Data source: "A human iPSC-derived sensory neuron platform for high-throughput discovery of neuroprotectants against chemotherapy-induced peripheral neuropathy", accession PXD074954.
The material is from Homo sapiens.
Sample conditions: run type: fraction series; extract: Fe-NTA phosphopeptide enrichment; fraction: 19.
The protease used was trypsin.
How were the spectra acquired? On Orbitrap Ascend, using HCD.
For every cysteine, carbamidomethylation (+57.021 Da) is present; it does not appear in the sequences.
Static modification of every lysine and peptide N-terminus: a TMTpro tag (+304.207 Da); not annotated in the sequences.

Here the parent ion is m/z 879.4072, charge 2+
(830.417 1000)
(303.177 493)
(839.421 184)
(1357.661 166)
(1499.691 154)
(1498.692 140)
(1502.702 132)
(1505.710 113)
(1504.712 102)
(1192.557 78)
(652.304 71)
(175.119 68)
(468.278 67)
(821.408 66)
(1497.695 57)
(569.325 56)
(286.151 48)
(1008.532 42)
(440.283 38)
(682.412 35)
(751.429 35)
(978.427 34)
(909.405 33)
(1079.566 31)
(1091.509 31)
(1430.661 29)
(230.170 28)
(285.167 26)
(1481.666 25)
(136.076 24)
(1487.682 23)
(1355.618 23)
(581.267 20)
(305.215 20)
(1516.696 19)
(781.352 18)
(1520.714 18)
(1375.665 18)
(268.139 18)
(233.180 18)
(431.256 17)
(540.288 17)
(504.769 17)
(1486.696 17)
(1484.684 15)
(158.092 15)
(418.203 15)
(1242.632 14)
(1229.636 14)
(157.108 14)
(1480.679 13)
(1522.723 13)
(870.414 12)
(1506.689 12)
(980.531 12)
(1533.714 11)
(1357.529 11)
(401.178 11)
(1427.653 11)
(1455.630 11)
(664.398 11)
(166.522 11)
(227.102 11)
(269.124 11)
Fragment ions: y1 +R (175.119) | y2 +Q (303.177) | y3 +D (418.203) | y4 +Y (581.267) | y5 +A (652.304) | y6 +E (781.352) | y7 +Q (909.405) | b1 +Y (468.278) | b2 +T (569.325) | b3 +I (682.412) | b9 (1455.630) | y1-H2O (157.108) | y1-NH3 (158.092) | y2-H2O (285.167) | y2-NH3 (286.151) | y3-NH3 (401.178) | y8-H3PO4 (978.427) | y9-H3PO4 (1091.509) | y10-H3PO4 (1192.557) | b3-H2O (664.398) | b4-H3PO4 (751.429) | b6-H3PO4 (1008.532) | b7-H3PO4 (1079.566) | b8-H3PO4 (1242.632) | b9-H3PO4 (1357.661) | a1 (440.283) | precursor-H3PO4^2 (830.417) | immonium Y (136.076) | whole tag (305.215)
Call: YTIS(ph)QEAYDQR [0.99]
Calculated monoisotopic mass: 1756.7994 Da; Share of listed intensity explained: 64%; Cleavages seen: 10 of 10; Taxon: Homo sapiens; Neutral mass: 1756.800 Da; Residues whose order the peaks leave open: none